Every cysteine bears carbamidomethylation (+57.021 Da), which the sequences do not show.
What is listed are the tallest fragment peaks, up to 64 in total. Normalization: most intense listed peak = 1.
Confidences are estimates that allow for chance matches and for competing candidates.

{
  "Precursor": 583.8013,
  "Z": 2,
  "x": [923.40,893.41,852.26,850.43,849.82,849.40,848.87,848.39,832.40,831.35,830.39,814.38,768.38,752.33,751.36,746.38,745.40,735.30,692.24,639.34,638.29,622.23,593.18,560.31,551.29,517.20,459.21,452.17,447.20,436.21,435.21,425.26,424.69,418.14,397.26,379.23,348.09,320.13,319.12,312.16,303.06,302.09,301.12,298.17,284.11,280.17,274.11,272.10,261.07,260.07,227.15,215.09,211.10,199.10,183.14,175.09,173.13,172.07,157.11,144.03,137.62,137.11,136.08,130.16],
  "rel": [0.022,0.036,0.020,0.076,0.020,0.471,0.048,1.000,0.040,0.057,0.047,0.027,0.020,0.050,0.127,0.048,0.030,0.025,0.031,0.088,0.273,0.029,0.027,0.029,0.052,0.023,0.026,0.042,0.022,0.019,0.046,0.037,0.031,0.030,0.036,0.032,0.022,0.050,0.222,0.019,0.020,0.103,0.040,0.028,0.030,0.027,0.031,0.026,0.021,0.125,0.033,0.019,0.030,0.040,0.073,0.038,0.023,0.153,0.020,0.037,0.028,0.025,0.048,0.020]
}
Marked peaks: y(1) at 175.09; y(3) at 452.17; y(4) at 551.29; y(5) at 638.29; y(6) at 751.36; y(7) at 848.39; y(7)^2 at 424.69; b(2) at 172.07; b(3) at 319.12; y(1)-18 at 157.11; y(2)-17 at 272.10; y(3)-17 at 435.21; y(7)-18 at 830.39; b(3)-18 at 301.12; b(3)-17 at 302.09; a(2) at 144.03; immonium Y at 136.08; y(5) isotope at 639.34; y(6) isotope at 752.33
Candidate sequences:
* NGFPISVYNR | very high
PTMs: none
Formula: C53H79N15O15
Precursor error: +0.0 ppm
Matched intensity: 56%
Backbone bonds with an ion: 7 of 9
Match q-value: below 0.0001
Protein match: 6-phosphogluconate dehydrogenase, decarboxylating (Tery_1834, Q114I4)
Residues: 25-34
Organism: Trichodesmium erythraeum
Neutral mass: 1165.588 Da
Stretches of unproven order: N1-G2, Y8-N9

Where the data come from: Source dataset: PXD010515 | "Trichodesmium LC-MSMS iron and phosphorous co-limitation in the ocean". Sample species: Trichodesmium erythraeum IMS101. Sample details: strain: IMS101. The digest was prepared with trypsin. Instrument = Orbitrap Fusion. Expect fragment mass errors of up to 0.5 m/z.